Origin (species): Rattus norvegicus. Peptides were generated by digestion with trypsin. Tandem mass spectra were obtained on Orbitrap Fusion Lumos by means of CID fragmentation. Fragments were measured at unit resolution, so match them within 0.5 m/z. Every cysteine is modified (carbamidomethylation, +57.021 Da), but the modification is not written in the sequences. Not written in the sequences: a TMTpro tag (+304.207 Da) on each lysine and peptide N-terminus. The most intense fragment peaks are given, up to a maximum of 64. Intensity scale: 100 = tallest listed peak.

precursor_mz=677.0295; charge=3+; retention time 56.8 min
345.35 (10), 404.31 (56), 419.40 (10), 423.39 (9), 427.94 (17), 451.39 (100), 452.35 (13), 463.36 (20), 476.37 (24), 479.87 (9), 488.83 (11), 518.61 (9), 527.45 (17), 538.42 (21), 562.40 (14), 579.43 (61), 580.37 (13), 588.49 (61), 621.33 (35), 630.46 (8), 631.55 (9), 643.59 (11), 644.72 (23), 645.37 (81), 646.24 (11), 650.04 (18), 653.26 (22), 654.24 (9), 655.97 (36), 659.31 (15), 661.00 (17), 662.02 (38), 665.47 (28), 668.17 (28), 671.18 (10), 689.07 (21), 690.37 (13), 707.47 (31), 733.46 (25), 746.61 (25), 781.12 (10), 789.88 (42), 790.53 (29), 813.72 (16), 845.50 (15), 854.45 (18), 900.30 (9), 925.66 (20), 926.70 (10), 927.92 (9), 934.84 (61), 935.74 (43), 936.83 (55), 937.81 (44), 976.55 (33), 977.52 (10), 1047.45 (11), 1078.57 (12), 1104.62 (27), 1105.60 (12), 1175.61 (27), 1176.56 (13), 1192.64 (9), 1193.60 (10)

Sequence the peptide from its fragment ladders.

A precursor at m/z 677.0295 with charge 3+ means a neutral mass of 2028.067 Da.

We read the y series from the C-terminus, starting from water plus a proton (19.018):
y1 451.39: +432.37 = K(+304.21)
y2 579.43: +128.04 = Q
y3 707.47: +128.04 = Q
y4 854.45: +146.98 = a gap consistent with F, or M(+15.99)
y5 925.66: +71.21 = A
From the last y ion to the intact peptide (MH+): 1103.41 = residues left unassigned

Series: b; read from: N-terminus; start: a proton (1.007):
b1 404.31: +403.30 = V with the terminal +304.21
b3 630.46: +226.15 = a gap (could be E + P, or L/I + L/I, in either order)
b5 845.50: +215.04 = a gap (could be N + T, or Q + S, in either order)
b6 976.55: +131.05 = M
b7 1104.62: +128.07 = Q
b8 1175.61: +70.99 = A

Together the steps give V<226.15><215.04>MQA<146.98>QQK, with each open stretch written as its mass.

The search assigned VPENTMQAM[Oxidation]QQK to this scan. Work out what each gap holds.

226.15: PE, 226.095 by calculation
215.04: NT, 215.091 by calculation
146.98: M[Oxidation], 147.035 by calculation
Total: 2028.063 Da calculated, 2028.067 Da from the precursor.

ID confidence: 99%
Annotation: b1 (404.31) | y4^2 (427.94) | y1 (451.39) | y1 13C (452.35) | y5^2 (463.36) | b6-H2O^2 (479.87) | b6^2 (488.83) | y6^2 (527.45) | y2-NH3 (562.40) | y2 (579.43) | y2 13C (580.37) | b8^2 (588.49) | b3 (630.46) | y8^2 (643.59) | b9^2 (662.02) | precursor-H2O^3 (671.18) | y3 (707.47) | b11^2 (789.88) | y11^2 (813.72) | b5 (845.50) | y4 (854.45) | y5 (925.66) | y5 13C (926.70) | b6 (976.55) | b6 13C (977.52) | b7 (1104.62) | b7 13C (1105.60) | b8 (1175.61) | b8 13C (1176.56)